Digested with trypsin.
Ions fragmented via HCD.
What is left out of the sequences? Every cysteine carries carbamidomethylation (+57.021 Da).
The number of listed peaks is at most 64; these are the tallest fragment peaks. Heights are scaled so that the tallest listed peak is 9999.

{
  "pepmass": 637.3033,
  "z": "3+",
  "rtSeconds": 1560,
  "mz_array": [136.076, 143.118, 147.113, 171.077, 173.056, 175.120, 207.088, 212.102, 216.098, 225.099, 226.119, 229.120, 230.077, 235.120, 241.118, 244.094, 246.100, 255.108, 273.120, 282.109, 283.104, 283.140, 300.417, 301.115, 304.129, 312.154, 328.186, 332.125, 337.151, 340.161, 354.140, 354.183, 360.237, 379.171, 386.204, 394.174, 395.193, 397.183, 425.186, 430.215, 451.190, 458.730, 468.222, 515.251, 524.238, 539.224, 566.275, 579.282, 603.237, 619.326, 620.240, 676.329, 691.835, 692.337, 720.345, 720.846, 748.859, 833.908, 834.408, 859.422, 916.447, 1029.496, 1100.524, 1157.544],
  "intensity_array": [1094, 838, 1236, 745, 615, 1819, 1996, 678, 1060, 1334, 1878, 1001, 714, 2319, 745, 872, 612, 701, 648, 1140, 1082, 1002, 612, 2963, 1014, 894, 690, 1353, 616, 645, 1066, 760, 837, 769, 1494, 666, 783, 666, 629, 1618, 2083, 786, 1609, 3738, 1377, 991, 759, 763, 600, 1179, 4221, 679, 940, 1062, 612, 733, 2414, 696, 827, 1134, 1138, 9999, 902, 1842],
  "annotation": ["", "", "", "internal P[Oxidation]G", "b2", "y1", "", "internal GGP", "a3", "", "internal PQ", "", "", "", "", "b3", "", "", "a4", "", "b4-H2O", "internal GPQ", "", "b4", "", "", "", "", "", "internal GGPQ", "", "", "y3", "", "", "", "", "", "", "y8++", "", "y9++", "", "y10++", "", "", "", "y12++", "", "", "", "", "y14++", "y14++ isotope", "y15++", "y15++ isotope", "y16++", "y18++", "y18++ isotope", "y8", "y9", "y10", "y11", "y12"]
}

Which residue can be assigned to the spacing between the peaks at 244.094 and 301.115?
A gap of 57.021 fits glycine (G), residue mass 57.021.

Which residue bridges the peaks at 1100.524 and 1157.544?
The residue mass of glycine (G) is 57.021, which matches the gap of 57.020.

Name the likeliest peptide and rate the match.
GDAGIGGPQGAP[Oxidation]GPSGEEGKR (0.90)

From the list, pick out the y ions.
y1, y3, y8, y9, y10, y11, y12, y14, y15, y16 and y18.

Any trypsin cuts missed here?
1 left uncut: after K20.

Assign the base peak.
At m/z 1029.496 the ion is y10, which denotes the last 10 residues (PGPSGEEGKR), charge 1+.